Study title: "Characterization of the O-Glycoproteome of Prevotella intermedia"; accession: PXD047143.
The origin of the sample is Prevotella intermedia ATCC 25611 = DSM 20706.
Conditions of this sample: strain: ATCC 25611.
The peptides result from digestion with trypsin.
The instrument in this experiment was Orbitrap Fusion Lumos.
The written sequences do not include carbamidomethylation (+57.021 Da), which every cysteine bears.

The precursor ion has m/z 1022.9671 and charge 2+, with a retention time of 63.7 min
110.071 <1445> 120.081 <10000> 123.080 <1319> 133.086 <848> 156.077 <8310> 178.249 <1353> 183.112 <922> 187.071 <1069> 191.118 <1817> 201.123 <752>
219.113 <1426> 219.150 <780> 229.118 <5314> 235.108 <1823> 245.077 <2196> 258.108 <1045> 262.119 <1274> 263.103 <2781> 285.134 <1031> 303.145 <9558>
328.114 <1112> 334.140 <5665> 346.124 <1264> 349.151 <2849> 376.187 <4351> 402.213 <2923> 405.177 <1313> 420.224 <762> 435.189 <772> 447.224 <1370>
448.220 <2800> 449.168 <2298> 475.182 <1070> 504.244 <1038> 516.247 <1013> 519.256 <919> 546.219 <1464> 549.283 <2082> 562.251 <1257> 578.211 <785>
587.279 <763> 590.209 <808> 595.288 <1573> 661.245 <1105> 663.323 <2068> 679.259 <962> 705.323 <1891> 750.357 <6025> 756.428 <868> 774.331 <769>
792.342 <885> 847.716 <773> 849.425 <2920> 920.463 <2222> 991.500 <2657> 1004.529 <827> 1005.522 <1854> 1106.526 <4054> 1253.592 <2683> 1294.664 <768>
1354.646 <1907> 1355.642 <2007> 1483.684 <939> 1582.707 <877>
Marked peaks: 110.071: imm H | 120.081: imm F | 156.077: y1 | 187.071: int. AD | 191.118: int. FA-CO | 201.123: a2 | 219.113: int. FA | 229.118: b2 | 235.108: int. DF-CO | 245.077: int. DE | 258.108: int. DAA | 262.119: int. NF | 263.103: int. DF | 285.134: y2-H2O | 303.145: y2 | 328.114: int. DET-H2O | 334.140: int. DFA | 346.124: int. DET | 349.151: int. SNF | 376.187: b3 | 402.213: y3 | 405.177: int. FDAA | 435.189: int. TFDA | 447.224: b4 | 448.220: int. VSNF | 449.168: int. DFAD | 549.283: y4 | 562.251: b5 | 663.323: y5 | 750.357: y6 | 774.331: b7-H2O | 792.342: b7 | 849.425: y7 | 920.463: y8 | 991.500: y9 | 1106.526: y10 | 1253.592: y11 | 1354.646: y12 | 1355.642: y12 iso1 | 1483.684: y13
Best candidate: LDFADETFDAAVSNFVFH
Certainty: firm, 99%
Chemical formula: C95H129N21O30
Mass error: -0.9 ppm
Explained intensity: 81%
Cleavages seen: 16 of 17
Observed mass: 2043.920 Da
Cleavage: one end was not made by the enzyme
Stretches of unproven order: L1-D2